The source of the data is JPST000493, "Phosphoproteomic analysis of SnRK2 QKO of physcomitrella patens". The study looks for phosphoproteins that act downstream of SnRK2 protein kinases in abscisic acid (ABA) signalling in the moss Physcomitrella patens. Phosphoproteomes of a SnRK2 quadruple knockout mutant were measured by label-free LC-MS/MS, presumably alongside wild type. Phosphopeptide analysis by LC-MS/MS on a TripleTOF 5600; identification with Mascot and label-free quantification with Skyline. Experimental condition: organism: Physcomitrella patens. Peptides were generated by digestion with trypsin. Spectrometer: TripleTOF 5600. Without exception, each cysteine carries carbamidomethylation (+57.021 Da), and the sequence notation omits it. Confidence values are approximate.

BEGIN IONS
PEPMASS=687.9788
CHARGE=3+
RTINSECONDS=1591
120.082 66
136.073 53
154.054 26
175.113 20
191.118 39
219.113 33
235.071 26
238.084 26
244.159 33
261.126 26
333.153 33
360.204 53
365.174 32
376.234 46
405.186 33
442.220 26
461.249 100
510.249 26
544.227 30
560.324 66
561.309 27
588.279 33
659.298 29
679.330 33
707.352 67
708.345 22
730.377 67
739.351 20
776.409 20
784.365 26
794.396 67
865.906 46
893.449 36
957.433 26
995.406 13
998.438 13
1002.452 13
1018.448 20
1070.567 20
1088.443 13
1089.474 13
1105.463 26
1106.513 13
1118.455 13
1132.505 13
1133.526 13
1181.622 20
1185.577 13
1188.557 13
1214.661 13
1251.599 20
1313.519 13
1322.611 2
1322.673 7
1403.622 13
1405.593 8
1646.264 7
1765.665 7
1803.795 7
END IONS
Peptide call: AFNPTQSEETYSM(ox)VTANR
P(correct): 0.99
Competing matches: nothing close
Modified residues: oxidation on M13 | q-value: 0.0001 | Measured neutral mass: 2060.915 Da | Order not fixed by the main ion series: A1-F2, P4-Q6, S7-T10, A16-R18
What each peak is: 461.249 is y4; 794.396 is y7; 707.352 is y6; 560.324 is y5; 120.082 is F immonium; 360.204 is y3; 191.118 is a2; 893.449 is y8-CH4SO; 333.153 is b3; 219.113 is b2; 1105.463 is b10; 957.433 is y8; 1088.443 is b10-NH3; 1403.622 is y12